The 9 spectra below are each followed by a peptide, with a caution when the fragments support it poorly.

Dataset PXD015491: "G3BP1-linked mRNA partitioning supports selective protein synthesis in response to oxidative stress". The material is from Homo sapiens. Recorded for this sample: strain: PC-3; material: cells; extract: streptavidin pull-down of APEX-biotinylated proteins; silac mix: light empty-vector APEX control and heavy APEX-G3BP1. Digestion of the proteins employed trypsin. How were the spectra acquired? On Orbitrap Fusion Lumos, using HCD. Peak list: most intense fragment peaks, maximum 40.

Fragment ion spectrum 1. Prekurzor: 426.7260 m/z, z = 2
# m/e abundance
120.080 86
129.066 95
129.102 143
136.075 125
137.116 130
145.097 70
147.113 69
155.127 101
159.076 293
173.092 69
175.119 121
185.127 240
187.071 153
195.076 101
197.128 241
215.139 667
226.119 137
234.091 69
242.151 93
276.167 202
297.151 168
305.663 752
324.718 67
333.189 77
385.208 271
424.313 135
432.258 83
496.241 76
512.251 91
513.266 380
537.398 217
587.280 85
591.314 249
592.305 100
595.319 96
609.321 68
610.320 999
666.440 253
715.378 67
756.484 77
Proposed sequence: EIPQAER[Label:13C(6)15N(4)]
Est. probability: 0.98
PTMs: a heavy SILAC label on R7; Formula: C29[13C]6H59N7[15N]4O13; Intensity explained: 50%
Explained peaks: [(610.320, "y_5+"), (305.663, "y_5++"), (215.139, "a_2+"), (513.266, "y_4+"), (385.208, "y_3+"), (185.127, "y_1+"), (297.151, "y_5-NH3++"), (226.119, "int. PQ"), (592.305, "y_5-H2O+"), (496.241, "y_4-NH3+")]

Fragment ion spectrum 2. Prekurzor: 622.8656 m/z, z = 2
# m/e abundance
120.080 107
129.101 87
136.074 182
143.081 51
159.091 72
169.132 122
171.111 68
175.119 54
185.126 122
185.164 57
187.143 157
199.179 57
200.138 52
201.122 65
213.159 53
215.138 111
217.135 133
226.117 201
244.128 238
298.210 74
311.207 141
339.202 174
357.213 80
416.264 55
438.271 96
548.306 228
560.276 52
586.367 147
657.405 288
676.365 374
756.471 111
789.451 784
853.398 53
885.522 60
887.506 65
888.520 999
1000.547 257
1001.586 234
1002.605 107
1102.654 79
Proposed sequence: AATIVLQSYLR[Label:13C(6)15N(4)]
Est. probability: 0.99
PTMs: a heavy SILAC label on R11; Formula: C50[13C]6H95N11[15N]4O16; Intensity explained: 67%
Explained peaks: [(888.520, "y_7+"), (789.451, "y_6+"), (676.365, "y_5+"), (244.128, "b_3+"), (1001.586, "y_8+"), (548.306, "y_4+"), (226.117, "b_3-H2O+"), (136.074, "imm Y"), (339.202, "b_4-H2O+"), (187.143, "int. TI-CO"), (185.126, "y_1+"), (215.138, "int. TI"), (438.271, "b_5-H2O+"), (357.213, "b_4+"), (1102.654, "y_9+"), (298.210, "y_2+"), (185.164, "int. IV-CO"), (213.159, "int. IV"), (143.081, "b_2+")]

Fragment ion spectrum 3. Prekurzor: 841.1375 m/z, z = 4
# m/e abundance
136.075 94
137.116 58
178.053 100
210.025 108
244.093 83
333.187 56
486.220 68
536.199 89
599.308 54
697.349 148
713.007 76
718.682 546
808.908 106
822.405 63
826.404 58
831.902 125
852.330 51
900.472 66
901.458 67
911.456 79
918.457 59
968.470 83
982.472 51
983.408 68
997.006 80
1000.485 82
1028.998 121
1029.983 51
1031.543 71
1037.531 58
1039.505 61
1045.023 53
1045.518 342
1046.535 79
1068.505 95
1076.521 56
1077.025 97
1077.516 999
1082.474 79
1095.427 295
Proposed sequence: SGNSDVYENEIPGGQYTNLHFQAHSM[Oxidation]GLGSK[Label:13C(6)15N(2)]
Est. probability: 0.85
Not ruled out: SGNSDVYENEIPGGQYTNLHFQAH[Oxidation]SMGLGSK[Label:13C(6)15N(2)] (confidence 0.05)
PTMs: oxidation on M26 and a heavy SILAC label on K31; Formula: C137[13C]6H213N39[15N]2O51S; Intensity explained: 64%
Explained peaks (first sequence): [(1077.516, "y_20++"), (718.682, "y_20+++"), (1045.518, "y_20-CH4SO++"), (1095.427, "b_10+"), (1028.998, "y_19++"), (1068.505, "y_20-H2O++"), (136.075, "imm Y"), (536.199, "int. YENE"), (244.093, "int. EN"), (1000.485, "y_18++"), (911.456, "y_9+"), (486.220, "int. ENEI"), (822.405, "y_8-H2O+"), (1039.505, "y_10+"), (137.116, "y_1-H2O+"), (826.404, "y_15++"), (852.330, "b_8+")]

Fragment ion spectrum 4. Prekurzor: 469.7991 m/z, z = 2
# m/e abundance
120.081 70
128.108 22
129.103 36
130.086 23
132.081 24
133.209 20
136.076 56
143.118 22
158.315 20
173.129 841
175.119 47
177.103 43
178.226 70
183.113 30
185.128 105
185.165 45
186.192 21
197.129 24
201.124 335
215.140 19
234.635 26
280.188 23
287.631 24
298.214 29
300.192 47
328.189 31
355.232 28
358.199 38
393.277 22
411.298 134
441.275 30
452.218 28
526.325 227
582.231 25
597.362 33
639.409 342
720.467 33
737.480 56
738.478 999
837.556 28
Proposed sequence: TVVLDLLR[Label:13C(6)15N(4)]
Est. probability: 0.99
PTMs: a heavy SILAC label on R8; Formula: C36[13C]6H77N7[15N]4O12; Intensity explained: 78%
Explained peaks: [(738.478, "y_6+"), (173.129, "a_2+"), (639.409, "y_5+"), (201.124, "b_2+"), (526.325, "y_4+"), (411.298, "y_3+"), (185.128, "y_1+"), (300.192, "b_3+"), (720.467, "y_6-H2O+"), (328.189, "int. VLD"), (183.113, "b_2-H2O+"), (441.275, "int. VLDL"), (298.214, "y_2+")]

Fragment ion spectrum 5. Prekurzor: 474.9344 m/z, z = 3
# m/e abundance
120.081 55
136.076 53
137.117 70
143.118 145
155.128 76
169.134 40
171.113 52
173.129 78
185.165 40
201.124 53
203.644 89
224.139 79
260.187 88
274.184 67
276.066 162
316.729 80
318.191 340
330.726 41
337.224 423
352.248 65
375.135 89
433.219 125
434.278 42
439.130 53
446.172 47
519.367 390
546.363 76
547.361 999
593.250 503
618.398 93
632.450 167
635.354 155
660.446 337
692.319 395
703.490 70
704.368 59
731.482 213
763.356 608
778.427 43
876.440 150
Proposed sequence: GR[Label:13C(6)15N(4)]LPLLAVC[Carbamidomethyl]DYK[Label:13C(6)15N(2)]
Est. probability: 0.99
PTMs: a heavy SILAC label on R2, carbamidomethylation on C9 and a heavy SILAC label on K12; Formula: C51[13C]12H105N11[15N]6O17S; Intensity explained: 85%
Explained peaks: [(547.361, "b_5+"), (763.356, "y_6+"), (593.250, "y_4+"), (337.224, "b_3+"), (692.319, "y_5+"), (519.367, "a_5+"), (318.191, "y_2+"), (660.446, "b_6+"), (731.482, "b_7+"), (632.450, "a_6+"), (276.066, "int. C[Carbamidomethyl]D"), (876.440, "y_7+"), (143.118, "int. AV-CO"), (433.219, "y_3+"), (375.135, "int. VC[Carbamidomethyl]D"), (224.139, "b_2+"), (155.128, "y_1+"), (703.490, "a_7+"), (137.117, "y_1-H2O+"), (274.184, "b_5++"), (439.130, "int. C[Carbamidomethyl]DY"), (136.076, "imm Y"), (171.113, "int. AV"), (446.172, "int. AVC[Carbamidomethyl]D"), (434.278, "b_4+"), (330.726, "b_6++")]

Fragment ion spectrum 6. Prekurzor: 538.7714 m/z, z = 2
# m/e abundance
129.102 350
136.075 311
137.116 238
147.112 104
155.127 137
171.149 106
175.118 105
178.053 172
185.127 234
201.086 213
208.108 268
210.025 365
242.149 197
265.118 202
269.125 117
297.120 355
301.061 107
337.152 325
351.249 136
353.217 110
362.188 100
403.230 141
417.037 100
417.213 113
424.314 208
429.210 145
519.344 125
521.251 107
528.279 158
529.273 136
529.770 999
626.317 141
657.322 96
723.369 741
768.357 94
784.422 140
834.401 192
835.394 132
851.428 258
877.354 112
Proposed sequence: QPQPSPAEGR[Label:13C(6)15N(4)]
Est. probability: 0.99
PTMs: a heavy SILAC label on R10; Formula: C38[13C]6H71N11[15N]4O16; Intensity explained: 47%
Explained peaks: [(529.770, "p-H2O++"), (723.369, "y_7+"), (337.152, "b_3-NH3+"), (208.108, "b_2-H2O+"), (851.428, "y_8+"), (185.127, "y_1+"), (201.086, "int. AE"), (242.149, "y_2+"), (834.401, "y_8-NH3+"), (626.317, "y_6+"), (835.394, "b_8+"), (417.213, "y_8-H2O++"), (362.188, "y_7++")]

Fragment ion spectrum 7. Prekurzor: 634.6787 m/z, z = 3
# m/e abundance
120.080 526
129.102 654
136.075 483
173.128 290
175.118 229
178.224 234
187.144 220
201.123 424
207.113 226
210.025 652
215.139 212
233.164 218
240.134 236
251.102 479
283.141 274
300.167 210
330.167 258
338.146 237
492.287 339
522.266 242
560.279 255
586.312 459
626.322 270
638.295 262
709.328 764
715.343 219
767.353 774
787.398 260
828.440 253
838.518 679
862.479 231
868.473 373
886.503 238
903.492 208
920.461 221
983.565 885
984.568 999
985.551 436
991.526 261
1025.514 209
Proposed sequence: GHVTQDAPIPGSPLYTIK[Label:13C(6)15N(2)]
Est. probability: 0.60
Explained peaks: [(984.568, "y_9+ 13C"), (983.565, "y_9+"), (709.328, "b_7+"), (136.075, "imm Y"), (492.287, "y_9++"), (638.295, "b_6+")]

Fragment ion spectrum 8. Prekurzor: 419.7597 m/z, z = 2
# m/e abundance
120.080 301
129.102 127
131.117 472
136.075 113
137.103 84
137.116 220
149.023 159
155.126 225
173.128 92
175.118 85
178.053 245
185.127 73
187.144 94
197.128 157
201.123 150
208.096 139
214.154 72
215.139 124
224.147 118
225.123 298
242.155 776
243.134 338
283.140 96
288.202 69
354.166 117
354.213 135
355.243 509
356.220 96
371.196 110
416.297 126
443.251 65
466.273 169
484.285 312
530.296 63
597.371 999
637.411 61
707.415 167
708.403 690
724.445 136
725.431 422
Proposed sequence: LQLELSK[Label:13C(6)15N(2)]
Est. probability: 0.98
PTMs: a heavy SILAC label on K7; Formula: C31[13C]6H67N7[15N]2O12; Intensity explained: 69%
Explained peaks: [(597.371, "b_5+"), (242.155, "y_2+"), (708.403, "y_6-NH3+"), (355.243, "y_3+"), (725.431, "y_6+"), (243.134, "int. LE"), (484.285, "b_4+"), (225.123, "b_2-NH3+"), (155.126, "y_1+"), (137.116, "y_1-H2O+"), (466.273, "b_4-H2O+"), (707.415, "y_6-H2O+"), (201.123, "int. LS"), (354.213, "y_6-H2O++"), (215.139, "int. LE-CO"), (224.147, "y_2-H2O+"), (371.196, "int. QLE"), (356.220, "int. LEL"), (173.128, "int. LS-CO"), (214.154, "a_2+"), (443.251, "int. LELS")]

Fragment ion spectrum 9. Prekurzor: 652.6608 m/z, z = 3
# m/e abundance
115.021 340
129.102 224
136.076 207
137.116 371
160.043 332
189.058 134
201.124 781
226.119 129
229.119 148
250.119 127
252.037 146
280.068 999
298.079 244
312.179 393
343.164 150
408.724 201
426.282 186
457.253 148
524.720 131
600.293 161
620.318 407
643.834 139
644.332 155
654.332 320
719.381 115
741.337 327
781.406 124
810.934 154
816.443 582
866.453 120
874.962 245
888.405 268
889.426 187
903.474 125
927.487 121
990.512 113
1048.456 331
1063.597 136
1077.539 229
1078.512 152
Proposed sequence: FIHQQPQSSSPVYGSSAK[Label:13C(6)15N(2)]
Est. probability: 0.90
PTMs: a heavy SILAC label on K18; Formula: C80[13C]6H130N22[15N]2O28; Intensity explained: 28%
Explained peaks: [(816.443, "y_8+"), (620.318, "y_6+"), (137.116, "y_1-H2O+"), (654.332, "b_5+"), (1077.539, "y_11+"), (136.076, "imm Y"), (408.724, "y_8++"), (457.253, "y_5+"), (903.474, "y_9+"), (719.381, "y_7+"), (990.512, "y_10+")]